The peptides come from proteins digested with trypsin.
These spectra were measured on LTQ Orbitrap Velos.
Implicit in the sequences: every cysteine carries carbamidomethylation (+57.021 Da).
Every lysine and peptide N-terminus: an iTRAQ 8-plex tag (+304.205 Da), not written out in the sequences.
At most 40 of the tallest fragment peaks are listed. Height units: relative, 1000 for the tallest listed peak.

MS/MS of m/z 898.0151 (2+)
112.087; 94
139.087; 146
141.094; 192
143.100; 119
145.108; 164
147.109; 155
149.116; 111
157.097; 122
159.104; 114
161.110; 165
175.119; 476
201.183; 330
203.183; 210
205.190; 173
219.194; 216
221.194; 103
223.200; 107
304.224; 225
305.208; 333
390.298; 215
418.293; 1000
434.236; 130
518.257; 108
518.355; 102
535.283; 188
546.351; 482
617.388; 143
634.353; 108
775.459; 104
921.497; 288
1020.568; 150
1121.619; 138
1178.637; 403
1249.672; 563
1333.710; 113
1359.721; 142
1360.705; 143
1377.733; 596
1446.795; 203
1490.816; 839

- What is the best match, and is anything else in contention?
  - LQAGTVSSLVTGTTR (confidence 99%)

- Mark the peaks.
  418.293 b1 | 1377.733 y14 | 1249.672 y13 | 546.351 b2 | 175.119 y1 | 1178.637 y12 | 921.497 y9 | 390.298 a1 | 535.283 y5 | 1020.568 y10 | 1360.705 y14-17 | 617.388 b3 | 1359.721 y14-18 | 1121.619 y11 | 434.236 y4 | 518.257 y5-17 | 634.353 y6 | 775.459 b5 | 518.355 a2 | 112.087 immonium R-17

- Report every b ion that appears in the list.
  b1, b2, b3 and b5.

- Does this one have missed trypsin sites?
  There are none.

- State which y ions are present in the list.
  y1, y4, y5, y6, y9, y10, y11, y12, y13 and y14.